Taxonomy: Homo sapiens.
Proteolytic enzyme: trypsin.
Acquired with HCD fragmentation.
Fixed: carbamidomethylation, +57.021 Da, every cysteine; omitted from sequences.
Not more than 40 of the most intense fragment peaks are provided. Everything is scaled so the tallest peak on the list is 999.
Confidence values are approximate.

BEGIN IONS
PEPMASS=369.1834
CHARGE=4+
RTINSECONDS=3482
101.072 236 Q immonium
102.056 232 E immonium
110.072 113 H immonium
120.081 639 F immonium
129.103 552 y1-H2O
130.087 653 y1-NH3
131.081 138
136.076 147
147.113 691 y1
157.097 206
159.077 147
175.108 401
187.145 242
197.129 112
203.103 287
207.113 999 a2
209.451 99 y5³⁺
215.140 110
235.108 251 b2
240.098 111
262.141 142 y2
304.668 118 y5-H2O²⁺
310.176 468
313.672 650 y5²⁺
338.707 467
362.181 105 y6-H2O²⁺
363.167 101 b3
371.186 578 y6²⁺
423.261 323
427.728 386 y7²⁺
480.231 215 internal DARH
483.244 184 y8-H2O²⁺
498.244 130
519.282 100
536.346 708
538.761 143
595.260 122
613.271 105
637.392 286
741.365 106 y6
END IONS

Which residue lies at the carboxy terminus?
K, that is, lysine.

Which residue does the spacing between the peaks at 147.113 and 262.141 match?
The two peaks differ by 115.028; this matches aspartate (D), residue mass 115.027.

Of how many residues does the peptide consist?
Residue count: 12.

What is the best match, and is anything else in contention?
1. SFQQELDARHDK - confident

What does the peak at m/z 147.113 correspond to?
The ion y1 accounts for m/z 147.113: the last residue (K), charge 1+.

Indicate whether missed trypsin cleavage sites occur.
Missed cleavages: 1; C-terminal to R9.

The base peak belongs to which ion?
That peak, m/z 207.113, is a2: the first 2 residues (SF), charge 1+, minus CO.

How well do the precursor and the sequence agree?
Since the calculated m/z is 369.1825, the error works out to +2.5 ppm.